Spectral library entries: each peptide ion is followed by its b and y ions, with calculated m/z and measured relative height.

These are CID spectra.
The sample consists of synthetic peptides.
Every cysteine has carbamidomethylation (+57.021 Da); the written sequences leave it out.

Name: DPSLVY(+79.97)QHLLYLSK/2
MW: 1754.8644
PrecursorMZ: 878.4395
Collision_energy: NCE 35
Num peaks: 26
347.229 3 y_3
413.203 2 b_4
510.292 8 y_4
512.271 4 b_5
622.807 2 y_9²⁺
623.376 8 y_5
623.797 1 b_10²⁺
672.342 4 y_10²⁺
705.329 2 b_11²⁺
728.884 15 y_11²⁺
736.460 5 y_6
755.301 15 b_6
761.871 1 b_12²⁺
772.400 31 y_12²⁺
805.387 3 b_13²⁺
820.926 100 y_13²⁺
1001.578 5 y_8
1020.419 2 b_8
1133.503 5 b_9
1244.608 21 y_9
1246.587 9 b_10
1343.676 14 y_10
1409.650 5 b_11
1456.760 2 y_11
1522.734 5 b_12
1543.792 1 y_12

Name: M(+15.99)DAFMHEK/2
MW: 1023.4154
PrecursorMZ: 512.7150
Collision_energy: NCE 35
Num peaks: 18
147.113 1 y_1
263.070 41 b_2
272.631 3 y_4²⁺
276.155 16 y_2
334.107 41 b_3
346.165 7 y_5²⁺
375.141 5 b_6²⁺
381.684 19 y_6²⁺
413.214 36 y_3
439.197 16 y_7²⁺
481.175 100 b_4
544.255 52 y_4
612.216 10 b_5
691.323 81 y_5
749.275 19 b_6
762.360 88 y_6
877.387 12 y_7
878.317 21 b_7

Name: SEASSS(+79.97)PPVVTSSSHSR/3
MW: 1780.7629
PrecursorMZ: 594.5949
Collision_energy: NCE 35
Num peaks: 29
175.119 2 y_1
217.082 22 b_2
243.625 3 y_4²⁺
262.151 2 y_2
288.119 12 b_3
330.657 3 y_6²⁺
375.151 7 b_4
381.180 5 y_7²⁺
399.210 4 y_3
430.715 3 y_8²⁺
462.183 4 b_5
480.249 12 y_9²⁺
486.242 9 y_4
528.775 5 y_10²⁺
573.274 15 y_5
577.302 100 y_11²⁺
629.181 1 b_6
660.306 4 y_6
660.801 18 y_12²⁺
704.317 23 y_13²⁺
726.234 9 b_7
747.833 45 y_14²⁺
760.817 4 b_15²⁺
761.354 7 y_7
783.351 70 y_15²⁺
804.333 2 b_16²⁺
847.873 1 y_16²⁺
860.422 2 y_8
1153.596 1 y_11

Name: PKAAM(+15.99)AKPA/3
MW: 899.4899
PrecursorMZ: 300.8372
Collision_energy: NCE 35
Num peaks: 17
90.055 3 y_1
184.618 7 b_4²⁺
187.108 25 y_2
193.624 3 y_4²⁺
226.155 100 b_2
258.136 6 b_5²⁺
267.141 3 y_5²⁺
293.655 6 b_6²⁺
315.203 11 y_3
338.178 21 y_7²⁺
357.702 24 b_7²⁺
368.229 53 b_4
386.240 35 y_4
402.226 89 y_8²⁺
406.228 17 b_8²⁺
533.275 1 y_5
586.302 1 b_6

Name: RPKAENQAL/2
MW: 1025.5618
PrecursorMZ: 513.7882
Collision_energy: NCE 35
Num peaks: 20
203.139 9 y_2
227.150 3 b_4²⁺
254.161 100 b_2
331.198 9 y_3
348.693 10 b_6²⁺
382.256 14 b_3
387.211 18 y_7²⁺
412.722 25 b_7²⁺
435.738 4 y_8²⁺
445.241 5 y_4
448.241 99 b_8²⁺
453.293 14 b_4
574.283 3 y_5
582.336 25 b_5
645.320 3 y_6
696.379 19 b_6
773.415 35 y_7
824.437 15 b_7
870.468 4 y_8
895.474 3 b_8

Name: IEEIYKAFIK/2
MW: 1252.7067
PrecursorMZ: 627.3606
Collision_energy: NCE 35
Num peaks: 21
243.134 27 b_2
260.197 6 y_2
372.177 31 b_3
385.234 1 y_6²⁺
407.265 7 y_3
441.776 3 y_7²⁺
478.302 19 y_4
485.261 9 b_4
497.766 46 b_8²⁺
506.297 100 y_8²⁺
570.819 48 y_9²⁺
606.397 21 y_5
648.324 5 b_5
769.461 71 y_6
776.419 3 b_6
847.456 11 b_7
882.545 37 y_7
994.524 18 b_8
1011.587 74 y_8
1107.609 26 b_9
1140.630 9 y_9

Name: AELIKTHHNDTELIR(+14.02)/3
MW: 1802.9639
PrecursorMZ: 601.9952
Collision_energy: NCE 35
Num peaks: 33
189.135 13 y_1
201.087 18 b_2
272.676 8 y_4²⁺
302.219 3 y_2
314.171 24 b_3
380.714 1 y_6²⁺
397.232 1 b_7²⁺
415.303 10 y_3
427.255 8 b_4
465.761 21 b_8²⁺
506.265 75 y_8²⁺
522.783 27 b_9²⁺
544.345 18 y_4
555.350 7 b_5
574.794 15 y_9²⁺
580.296 44 b_10²⁺
625.318 18 y_10²⁺
630.820 4 b_11²⁺
645.393 27 y_5
656.398 6 b_6
689.365 96 y_11²⁺
695.341 8 b_12²⁺
745.907 97 y_12²⁺
751.884 6 b_13²⁺
760.420 25 y_6
793.457 38 b_7
802.449 100 y_13²⁺
808.426 18 b_14²⁺
866.971 1 y_14²⁺
874.463 35 y_7
930.516 4 b_8
1011.522 7 y_8
1148.581 1 y_9

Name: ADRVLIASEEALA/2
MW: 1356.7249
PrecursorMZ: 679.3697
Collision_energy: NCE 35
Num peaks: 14
532.261 1 y_5
542.785 6 b_10²⁺
555.325 5 b_5
578.304 42 b_11²⁺
619.293 3 y_6
634.846 100 b_12²⁺
668.409 4 b_6
690.330 3 y_7
739.446 6 b_7
803.415 3 y_8
826.478 3 b_8
955.521 2 b_9
1084.563 3 b_10
1155.600 19 b_11